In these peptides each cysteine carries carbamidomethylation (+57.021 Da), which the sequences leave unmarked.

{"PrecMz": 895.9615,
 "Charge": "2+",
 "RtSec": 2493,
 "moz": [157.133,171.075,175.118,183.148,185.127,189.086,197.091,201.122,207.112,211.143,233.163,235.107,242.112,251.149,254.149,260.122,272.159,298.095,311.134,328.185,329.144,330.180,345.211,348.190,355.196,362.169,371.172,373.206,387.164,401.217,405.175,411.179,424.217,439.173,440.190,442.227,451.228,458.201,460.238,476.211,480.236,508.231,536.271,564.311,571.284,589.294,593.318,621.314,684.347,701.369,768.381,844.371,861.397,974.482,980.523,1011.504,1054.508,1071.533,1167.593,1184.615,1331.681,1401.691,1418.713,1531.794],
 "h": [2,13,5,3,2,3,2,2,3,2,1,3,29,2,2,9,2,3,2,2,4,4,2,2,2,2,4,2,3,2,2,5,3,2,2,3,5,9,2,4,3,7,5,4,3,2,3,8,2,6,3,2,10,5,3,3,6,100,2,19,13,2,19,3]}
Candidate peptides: {"STALSFLPICHIFER": 0.99}
Mods: only the fixed ones; Precursor mass error: -5.6 ppm; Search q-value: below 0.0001; Species: Flavobacterium johnsoniae; Neutral mass: 1789.908 Da
Identified fragments: 175.118 is y1, 451.228 is y3, 564.311 is y4, 701.369 is y5, 861.397 is y6, 974.482 is y7, 1071.533 is y8, 536.271 is y8++, 1184.615 is y9, 1331.681 is y10, 1418.713 is y11, 1531.794 is y12, 189.086 is b2, 260.122 is b3, 373.206 is b4, 460.238 is b5, 684.347 is y5-NH3, 844.371 is y6-NH3, 1054.508 is y8-NH3, 1167.593 is y9-NH3, 1401.691 is y11-NH3, 171.075 is b2-H2O, 242.112 is b3-H2O, 355.196 is b4-H2O, 442.227 is b5-H2O, 589.294 is b6-H2O, 345.211 is a4, 157.133 is int AL-CO, 183.148 is int LP-CO, 185.127 is int AL, 201.122 is int LS, 207.112 is int SF-CO, 211.143 is int LP, 235.107 is int SF, 251.149 is int HI, 254.149 is int ALS-H2O, 272.159 is int ALS, 298.095 is int CH, 330.180 is int LSF-H2O, 348.190 is int LSF, 371.172 is int PIC, 411.179 is int ICH, 508.231 is int PICH, 621.314 is int PICHI, 768.381 is int PICHIF

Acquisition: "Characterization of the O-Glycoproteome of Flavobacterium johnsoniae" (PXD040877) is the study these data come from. Organism of origin: Flavobacterium johnsoniae UW101. Recorded for this sample: strain: UW101; material: soluble fraction; extract: SDS-PAGE gel bands, trypsin digest. The digest was prepared with trypsin. Tandem mass spectra were obtained on Orbitrap Fusion Lumos.